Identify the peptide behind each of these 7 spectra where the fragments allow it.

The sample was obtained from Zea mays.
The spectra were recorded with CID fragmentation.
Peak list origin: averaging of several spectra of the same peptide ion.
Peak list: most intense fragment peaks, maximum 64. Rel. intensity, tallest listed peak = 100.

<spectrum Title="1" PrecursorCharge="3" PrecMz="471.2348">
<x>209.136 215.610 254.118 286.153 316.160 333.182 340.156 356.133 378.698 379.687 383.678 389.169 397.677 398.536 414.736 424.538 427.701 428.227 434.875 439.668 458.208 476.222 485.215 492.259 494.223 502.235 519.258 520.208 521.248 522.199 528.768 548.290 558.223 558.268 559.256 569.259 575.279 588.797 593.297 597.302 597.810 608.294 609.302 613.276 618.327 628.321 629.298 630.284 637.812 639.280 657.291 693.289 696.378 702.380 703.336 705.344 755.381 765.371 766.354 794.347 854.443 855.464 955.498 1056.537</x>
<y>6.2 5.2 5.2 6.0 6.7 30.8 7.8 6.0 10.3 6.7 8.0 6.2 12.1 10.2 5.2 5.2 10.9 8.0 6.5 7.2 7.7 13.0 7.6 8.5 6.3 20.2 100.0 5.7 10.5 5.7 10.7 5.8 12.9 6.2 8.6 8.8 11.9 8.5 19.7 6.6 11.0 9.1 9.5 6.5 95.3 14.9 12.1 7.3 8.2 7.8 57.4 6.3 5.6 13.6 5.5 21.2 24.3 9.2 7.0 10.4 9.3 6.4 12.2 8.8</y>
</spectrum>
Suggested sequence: M(ox)AHTTVHVWTGR
Posterior probability: 99%
Fragment ions: 519.258 = y4, 618.327 = y5, 657.291 = b6, 333.182 = y3, 755.381 = y6, 502.235 = y4-17, 593.297 = b6-64, 558.223 = b5, 955.498 = y8, 397.677 = b7^2, 629.298 = a6, 528.768 = y9^2, 794.347 = b7, 398.536 = y10^3, 854.443 = y7, 1056.537 = y9, 340.156 = internal HTT, 639.280 = b6-18, 766.354 = a7, 316.160 = y3-17, 597.302 = y10^2, 494.223 = b5-64, 286.153 = internal VW, 356.133 = b3

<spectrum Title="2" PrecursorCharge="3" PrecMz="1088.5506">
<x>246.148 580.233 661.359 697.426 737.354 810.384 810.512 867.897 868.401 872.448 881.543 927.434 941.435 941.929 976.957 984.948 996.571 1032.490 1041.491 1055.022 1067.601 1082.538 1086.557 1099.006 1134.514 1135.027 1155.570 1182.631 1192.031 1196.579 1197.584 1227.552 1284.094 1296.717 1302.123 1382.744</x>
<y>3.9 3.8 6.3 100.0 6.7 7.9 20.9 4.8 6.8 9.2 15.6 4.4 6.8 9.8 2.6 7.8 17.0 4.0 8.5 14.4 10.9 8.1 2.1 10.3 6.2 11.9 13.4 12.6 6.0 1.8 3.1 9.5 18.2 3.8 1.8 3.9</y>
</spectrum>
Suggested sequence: LPLHAEPNPDAPYGFDFSLDADALPLQLAR
Posterior probability: 90%
Fragment ions: 697.426 = y6, 810.512 = y7, 1284.094 = b24^2, 996.571 = y9, 881.543 = y8, 1055.022 = y19^2, 1155.570 = b11, 1182.631 = y11, 1135.027 = b21^2+i, 1067.601 = y10, 1099.006 = b20^2, 941.929 = b17^2+i, 1227.552 = b23^2, 872.448 = b8, 1041.491 = b19^2, 1082.538 = precursor-18^3, 810.384 = b15^2, 984.948 = b18^2, 941.435 = b17^2, 868.401 = b16^2+i, 661.359 = b6, 1134.514 = b21^2, 1192.031 = b22^2, 867.897 = b16^2, 1032.490 = b19-18^2, 1382.744 = y13, 580.233 = internal PYGFD, 1302.123 = y24^2, 1196.579 = y22^2

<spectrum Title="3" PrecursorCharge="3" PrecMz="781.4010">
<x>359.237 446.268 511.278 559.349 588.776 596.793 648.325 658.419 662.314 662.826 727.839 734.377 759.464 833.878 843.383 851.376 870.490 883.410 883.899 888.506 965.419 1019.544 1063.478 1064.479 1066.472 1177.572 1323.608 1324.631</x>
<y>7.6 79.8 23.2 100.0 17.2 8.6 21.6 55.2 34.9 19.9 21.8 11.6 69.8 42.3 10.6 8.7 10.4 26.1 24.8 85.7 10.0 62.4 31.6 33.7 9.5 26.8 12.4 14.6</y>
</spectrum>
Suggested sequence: MFAQQDKDVLFMETVISLAR
Posterior probability: 90%
Fragment ions: 559.349 = y5, 888.506 = y8, 446.268 = y4, 759.464 = y7, 1019.544 = y9, 658.419 = y6, 833.878 = b14-18^2, 662.314 = b11^2, 1064.479 = b9+i, 1063.478 = b9, 883.410 = b15-18^2, 883.899 = b15-17^2, 727.839 = b12^2, 662.826 = b11^2+i, 588.776 = b10^2, 1324.631 = b11+i, 1323.608 = b11, 870.490 = y8-18, 359.237 = y3

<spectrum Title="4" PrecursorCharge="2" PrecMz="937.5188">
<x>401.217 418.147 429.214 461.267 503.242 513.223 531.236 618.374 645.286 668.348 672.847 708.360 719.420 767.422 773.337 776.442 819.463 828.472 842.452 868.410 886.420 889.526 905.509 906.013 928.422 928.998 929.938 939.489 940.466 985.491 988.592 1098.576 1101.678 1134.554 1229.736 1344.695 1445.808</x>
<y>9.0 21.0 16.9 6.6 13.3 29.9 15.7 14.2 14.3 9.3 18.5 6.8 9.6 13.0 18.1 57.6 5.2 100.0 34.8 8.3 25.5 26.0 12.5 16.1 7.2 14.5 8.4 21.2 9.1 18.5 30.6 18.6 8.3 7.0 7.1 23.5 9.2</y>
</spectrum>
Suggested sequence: M(ox)APITDQIVIGTSGTLIK
Posterior probability: 99%
Fragment ions: 828.472 = y16^2, 776.442 = y8, 988.592 = y10, 889.526 = y9, 886.420 = b8, 1098.576 = b10, 985.491 = b9, 773.337 = b7, 429.214 = b4, 906.013 = precursor-64^2+i, 928.998 = precursor-17^2, 645.286 = b6, 618.374 = y6, 905.509 = precursor-64^2, 719.420 = y7, 668.348 = internal PITDQI, 1445.808 = y14, 401.217 = a4, 868.410 = b8-18, 1101.678 = y11, 1229.736 = y12, 819.463 = y16-18^2

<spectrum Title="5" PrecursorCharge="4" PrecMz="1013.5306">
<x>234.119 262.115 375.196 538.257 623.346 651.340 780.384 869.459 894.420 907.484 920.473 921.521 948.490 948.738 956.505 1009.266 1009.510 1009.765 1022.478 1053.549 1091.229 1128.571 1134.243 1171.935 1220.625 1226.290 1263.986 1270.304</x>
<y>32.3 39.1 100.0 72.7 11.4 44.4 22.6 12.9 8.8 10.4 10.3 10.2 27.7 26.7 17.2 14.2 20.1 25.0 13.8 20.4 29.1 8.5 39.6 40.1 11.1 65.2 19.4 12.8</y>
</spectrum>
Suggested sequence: NFIYIENQYFLGSSYGWKPEGIKPEEIGALHLIPK
Posterior probability: 60%
Fragment ions: 375.196 = b3, 538.257 = b4, 1226.290 = y32^3, 651.340 = b5, 1171.935 = y31^3, 1134.243 = y30^3, 262.115 = b2, 234.119 = a2, 1091.229 = y29^3, 1009.765 = precursor-17^4+2i, 780.384 = b6, 1009.510 = precursor-17^4+i, 1263.986 = y33^3, 1009.266 = precursor-17^4, 1022.478 = b8, 869.459 = y24^3, 623.346 = a5, 894.420 = b7

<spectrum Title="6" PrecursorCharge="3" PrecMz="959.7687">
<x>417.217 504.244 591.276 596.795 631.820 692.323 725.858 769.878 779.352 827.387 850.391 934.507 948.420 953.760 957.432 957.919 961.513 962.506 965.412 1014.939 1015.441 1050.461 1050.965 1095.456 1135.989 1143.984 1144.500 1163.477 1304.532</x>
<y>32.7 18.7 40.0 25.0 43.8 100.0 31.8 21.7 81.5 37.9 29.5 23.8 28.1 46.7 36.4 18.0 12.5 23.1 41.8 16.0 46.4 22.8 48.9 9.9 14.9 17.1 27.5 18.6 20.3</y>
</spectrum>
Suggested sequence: LRPGQPDAVQEASTSDMEDASTSSGGQR
Posterior probability: 90%
Fragment ions: 692.323 = y7, 779.352 = y8, 953.760 = precursor-18^3, 631.820 = b12^2, 965.412 = y10, 591.276 = y6, 417.217 = y4, 725.858 = b14^2, 850.391 = y9, 1144.500 = b22^2+i, 934.507 = b9, 1304.532 = y26^2, 504.244 = y5, 1163.477 = y23^2, 1143.984 = b22^2

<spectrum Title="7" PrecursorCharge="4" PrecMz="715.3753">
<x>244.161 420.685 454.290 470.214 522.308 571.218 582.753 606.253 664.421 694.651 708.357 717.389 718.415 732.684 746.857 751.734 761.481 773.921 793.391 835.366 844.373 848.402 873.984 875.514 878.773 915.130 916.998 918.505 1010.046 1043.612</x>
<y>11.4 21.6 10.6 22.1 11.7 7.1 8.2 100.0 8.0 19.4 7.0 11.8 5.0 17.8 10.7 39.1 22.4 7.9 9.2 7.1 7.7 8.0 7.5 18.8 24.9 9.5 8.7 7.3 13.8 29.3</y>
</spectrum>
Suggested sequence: PQHQDPHVSSSLSASEKPANPPLPLPK
Posterior probability: 90%
Fragment ions: 606.253 = b5, 751.734 = y22^3, 1043.612 = y10, 761.481 = y7, 470.214 = b8^2, 420.685 = b7^2, 875.514 = y8, 1010.046 = y20^2, 522.308 = y10^2, 244.161 = y2, 454.290 = y4, 916.998 = y18^2, 664.421 = y6, 844.373 = b16^2, 835.366 = b16-18^2